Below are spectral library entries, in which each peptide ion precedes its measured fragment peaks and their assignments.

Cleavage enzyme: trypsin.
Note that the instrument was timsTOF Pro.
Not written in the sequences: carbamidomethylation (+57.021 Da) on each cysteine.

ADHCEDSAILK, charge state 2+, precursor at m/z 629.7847
(244.127 | 2041)
(291.078 | 2007)
(324.128 | 9017) "b3"
(348.154 | 2073)
(357.246 | 1856)
(373.273 | 3245) "y3"
(380.201 | 2258)
(383.133 | 2041)
(418.121 | 1873)
(456.155 | 2023)
(480.770 | 4114)
(506.729 | 2825)
(536.753 | 6038) "y9^2"
(548.218 | 2057)
(550.252 | 1956)
(552.567 | 2592)
(553.291 | 3277)
(553.648 | 6605)
(557.275 | 2392)
(565.295 | 1873)
(573.196 | 2007)
(574.791 | 3948)
(585.254 | 2777) "y10-H2O^2"
(590.272 | 3496)
(593.266 | 2023)
(595.271 | 4447)
(599.248 | 2073)
(599.364 | 3429)
(612.263 | 2274)
(620.780 | 6706) "parent-H2O^2"
(622.294 | 2157)
(631.716 | 2491)
(632.073 | 2041)
(634.148 | 1873)
(646.370 | 1974) "y6"
(664.995 | 2223)
(710.212 | 3295) "b6-H2O"
(716.352 | 8178)
(724.330 | 2491)
(739.414 | 2108)
(744.213 | 2041)
(756.245 | 3160)
(764.358 | 2927)
(770.025 | 6439)
(775.410 | 7628) "y7"
(813.314 | 3344)
(815.238 | 2408)
(833.394 | 2157)
(840.279 | 2073)
(850.250 | 2175)
(868.276 | 8330) "b8-H2O"
(886.294 | 9646) "b8"
(902.371 | 1889)
(917.210 | 2742)
(928.428 | 2442)
(929.441 | 2726)
(935.438 | 5535) "y8"
(937.430 | 2643)
(937.446 | 2357)
(999.368 | 10000) "b9"
(1000.390 | 2057)
(1001.376 | 2758)
(1072.364 | 1923)
(1252.548 | 1974)
Assignment confidence: 99%

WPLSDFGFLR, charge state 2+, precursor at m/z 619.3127
(239.115 | 3647)
(271.177 | 2365) "y2-NH3"
(296.192 | 2324)
(331.160 | 2084)
(380.185 | 3486)
(386.657 | 1523)
(393.158 | 2285)
(393.737 | 1243)
(397.218 | 2686) "b3"
(413.194 | 1843)
(418.245 | 1843) "y3-NH3"
(431.655 | 1783)
(435.268 | 2285) "y3"
(437.641 | 1302)
(461.641 | 1423)
(461.651 | 982)
(477.234 | 3025)
(492.284 | 4128) "y4"
(502.265 | 1423)
(503.237 | 2305)
(519.720 | 1884)
(523.279 | 1824)
(525.270 | 1243)
(526.276 | 2285) "y9^2"
(526.777 | 2285) "y9^2 iso1"
(538.639 | 1683)
(542.712 | 2084)
(543.705 | 1523)
(560.639 | 2365)
(572.260 | 1583)
(576.297 | 2566)
(582.252 | 1262)
(596.810 | 2646)
(613.171 | 1703)
(614.207 | 1864)
(639.345 | 2164)
(639.359 | 2064) "y5"
(640.971 | 1924)
(641.274 | 2566)
(672.425 | 1383)
(677.285 | 1543)
(718.302 | 1262)
(719.303 | 1683)
(720.330 | 1383)
(724.437 | 1362)
(736.894 | 1743)
(754.379 | 2725) "y6"
(757.149 | 1483)
(769.441 | 1362)
(782.732 | 1102)
(784.290 | 1503)
(804.513 | 1403)
(813.401 | 1603)
(841.408 | 5630) "y7"
(881.496 | 1703)
(940.492 | 2084)
(954.490 | 4009) "y8"
(954.508 | 6030)
(955.476 | 1162)
(998.492 | 1403)
(1051.546 | 10000) "y9"
(1096.554 | 1383)
(1107.521 | 1362)
(1107.553 | 1343)
Assignment confidence: 99%

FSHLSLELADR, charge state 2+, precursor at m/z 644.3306
(272.134 | 829) "y2-H2O"
(280.160 | 754)
(290.142 | 851) "y2"
(324.146 | 1098)
(331.671 | 904)
(339.091 | 933)
(339.176 | 687)
(342.150 | 792)
(354.147 | 1591) "b3-H2O"
(372.160 | 739) "b3"
(387.262 | 687)
(396.238 | 1046)
(417.199 | 799)
(421.203 | 1172)
(434.227 | 911)
(437.197 | 806)
(451.260 | 724) "internal HLSL"
(503.731 | 754)
(518.278 | 1613) "y9-H2O^2"
(527.282 | 5610) "y9^2"
(527.777 | 1823)
(528.697 | 1061)
(530.176 | 762)
(543.630 | 762)
(545.641 | 702)
(565.317 | 1031)
(570.797 | 2524) "y10^2"
(571.314 | 687)
(572.304 | 739)
(577.216 | 1172)
(584.733 | 866)
(587.830 | 5137)
(603.301 | 2957) "y5"
(606.318 | 822)
(607.803 | 919)
(608.806 | 1023)
(611.805 | 1942)
(629.313 | 732)
(635.330 | 822) "parent-H2O^2"
(635.342 | 919)
(635.825 | 978) "parent-NH3^2"
(636.311 | 1023)
(637.293 | 956)
(642.325 | 777)
(646.301 | 777)
(646.317 | 1315)
(653.446 | 687)
(656.316 | 896)
(656.357 | 754)
(670.362 | 859)
(716.384 | 4197) "y6"
(728.362 | 896)
(802.293 | 904)
(803.418 | 10000) "y7"
(814.408 | 919) "b7"
(916.494 | 6982) "y8"
(917.511 | 2300)
(970.952 | 792)
(980.414 | 971)
(988.321 | 1023)
(1077.577 | 2249)
(1081.189 | 1031)
(1090.551 | 687)
(1160.575 | 695)
Assignment confidence: 99%

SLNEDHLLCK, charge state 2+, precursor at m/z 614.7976
(307.141 | 4489) "y2"
(349.211 | 1531)
(366.177 | 2068) "internal DHL"
(385.170 | 2434)
(415.656 | 1741)
(420.220 | 3573) "y3"
(426.210 | 1741)
(439.712 | 1754)
(458.220 | 1807)
(462.114 | 1558)
(462.707 | 1859)
(469.384 | 1571)
(474.656 | 1976)
(495.215 | 1819) "internal EDHL"
(496.728 | 1544)
(497.173 | 1872)
(505.746 | 1558) "y8-H2O^2"
(506.779 | 2447)
(508.231 | 1702)
(514.742 | 5248) "y8^2"
(523.254 | 1518)
(533.299 | 2540) "y4"
(559.229 | 1637) "b5"
(569.794 | 1544)
(571.286 | 2591) "y9^2"
(571.780 | 2108)
(576.305 | 2447)
(581.256 | 3496)
(590.281 | 2500)
(606.792 | 2657)
(607.284 | 2841)
(609.258 | 6495)
(610.299 | 1662)
(625.354 | 1728)
(635.330 | 1531)
(669.300 | 1662)
(670.368 | 1531) "y5"
(671.377 | 1781)
(678.284 | 4543) "b6-H2O"
(696.290 | 4869) "b6"
(705.320 | 1610)
(722.335 | 10000)
(768.319 | 2723)
(781.380 | 2553) "a7"
(782.378 | 2892)
(785.372 | 2277)
(785.391 | 4135) "y6"
(786.392 | 5080)
(791.356 | 1898) "b7-H2O"
(809.378 | 1544) "b7"
(810.370 | 2055)
(810.390 | 1702)
(830.497 | 1925)
(835.426 | 1518)
(882.372 | 1794)
(896.413 | 2369) "y7-H2O"
(900.387 | 1807)
(914.426 | 2892) "y7"
(915.439 | 4007)
(923.458 | 4229)
(945.552 | 1702)
(1012.437 | 2016)
(1028.472 | 8995) "y8"
(1029.478 | 9201) "y8 iso1"
Assignment confidence: 99%